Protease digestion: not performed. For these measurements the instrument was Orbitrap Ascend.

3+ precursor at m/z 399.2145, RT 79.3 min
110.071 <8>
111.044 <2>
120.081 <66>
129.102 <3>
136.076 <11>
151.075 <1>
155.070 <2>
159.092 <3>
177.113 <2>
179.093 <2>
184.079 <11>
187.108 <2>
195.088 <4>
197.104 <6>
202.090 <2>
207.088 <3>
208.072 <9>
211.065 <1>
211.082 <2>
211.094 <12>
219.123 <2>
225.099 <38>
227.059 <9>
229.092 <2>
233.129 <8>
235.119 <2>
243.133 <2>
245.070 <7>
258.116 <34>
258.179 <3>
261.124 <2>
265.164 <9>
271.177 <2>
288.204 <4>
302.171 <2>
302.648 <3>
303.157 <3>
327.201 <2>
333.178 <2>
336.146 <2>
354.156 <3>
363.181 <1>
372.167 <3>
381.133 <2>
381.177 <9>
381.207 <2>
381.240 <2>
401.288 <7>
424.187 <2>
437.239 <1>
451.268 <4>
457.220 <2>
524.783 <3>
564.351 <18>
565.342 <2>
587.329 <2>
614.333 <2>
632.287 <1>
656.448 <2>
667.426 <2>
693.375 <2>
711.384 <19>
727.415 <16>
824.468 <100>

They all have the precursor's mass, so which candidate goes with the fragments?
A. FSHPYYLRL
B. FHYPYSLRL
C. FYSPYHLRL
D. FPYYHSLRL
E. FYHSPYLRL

(A)

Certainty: 0.99
Ion assignments: 110.071 imm H | 120.081 imm F | 136.076 imm Y | 197.104 internal SH-CO | 207.088 internal SH-H2O | 225.099 internal SH | 233.129 internal PY-CO | 235.119 internal HP | 261.124 internal PY | 271.177 y2-NH3 | 288.204 y2 | 354.156 b3-H2O | 372.167 b3 | 401.288 y3 | 424.187 internal PYY | 524.783 y8 2+ | 564.351 y4 | 632.287 b5 | 693.375 internal PYYLR | 727.415 y5 | 824.468 y6